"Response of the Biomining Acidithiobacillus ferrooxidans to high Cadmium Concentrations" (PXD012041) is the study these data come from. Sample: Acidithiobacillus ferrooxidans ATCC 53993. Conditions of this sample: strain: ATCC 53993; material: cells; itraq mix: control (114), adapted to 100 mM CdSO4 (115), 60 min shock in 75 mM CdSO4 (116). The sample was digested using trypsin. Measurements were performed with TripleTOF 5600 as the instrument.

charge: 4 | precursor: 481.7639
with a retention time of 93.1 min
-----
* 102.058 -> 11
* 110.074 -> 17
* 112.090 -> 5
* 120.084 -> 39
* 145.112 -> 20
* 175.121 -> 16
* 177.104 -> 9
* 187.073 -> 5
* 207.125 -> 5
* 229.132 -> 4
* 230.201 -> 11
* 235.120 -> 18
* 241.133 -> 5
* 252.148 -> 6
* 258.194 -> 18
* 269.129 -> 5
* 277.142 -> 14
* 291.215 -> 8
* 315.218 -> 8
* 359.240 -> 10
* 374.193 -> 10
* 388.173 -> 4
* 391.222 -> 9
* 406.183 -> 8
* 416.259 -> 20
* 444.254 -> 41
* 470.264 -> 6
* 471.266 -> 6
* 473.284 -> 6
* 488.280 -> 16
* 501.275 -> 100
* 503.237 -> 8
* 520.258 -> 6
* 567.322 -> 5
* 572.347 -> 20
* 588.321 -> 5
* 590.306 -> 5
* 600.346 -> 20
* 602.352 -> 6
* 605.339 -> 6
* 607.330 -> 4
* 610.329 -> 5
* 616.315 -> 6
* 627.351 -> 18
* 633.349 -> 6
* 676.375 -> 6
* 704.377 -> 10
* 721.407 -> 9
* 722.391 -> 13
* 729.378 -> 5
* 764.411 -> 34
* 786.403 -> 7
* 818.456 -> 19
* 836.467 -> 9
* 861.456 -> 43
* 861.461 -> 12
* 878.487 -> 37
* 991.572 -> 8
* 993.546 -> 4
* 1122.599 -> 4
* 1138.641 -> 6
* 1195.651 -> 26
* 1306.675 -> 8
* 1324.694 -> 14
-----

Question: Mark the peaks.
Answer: 175.121: y1 | 359.240: y3 | 488.280: y4 | 391.222: y6^2+ | 878.487: y7 | 991.572: y8 | 1138.641: y9 | 1195.651: y10 | 1324.694: y11 | 258.194: b1 | 315.218: b2 | 444.254: b3 | 501.275: b4 | 600.346: b5 | 729.378: b6 | 786.403: b7 | 229.132: y2-NH3 | 470.264: y4-H2O | 627.351: y5-NH3 | 764.411: y6-NH3 | 861.461: y7-NH3 | 1306.675: y11-H2O | 230.201: a1 | 416.259: a3 | 473.284: a4 | 572.347: a5 | 520.258: PHRE internal | 704.377: PHRELA internal | 110.074: imm H | 120.084: imm F

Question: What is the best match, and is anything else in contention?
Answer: [iTRAQ4plex]-LGEGVEGFLPHRELAR (near certain)

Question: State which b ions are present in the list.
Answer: b1, b2, b3, b4, b5, b6 and b7.

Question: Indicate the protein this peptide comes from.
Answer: 30S ribosomal protein S1 (DN052_02460, A0A2W1K5E4), residues 479 to 494.

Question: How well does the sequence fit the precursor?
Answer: Calc. m/z 481.7685, error -9.5 ppm.

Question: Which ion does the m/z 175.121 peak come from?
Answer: m/z 175.121 is identified as y1, representing the last residue (R), charge 1+.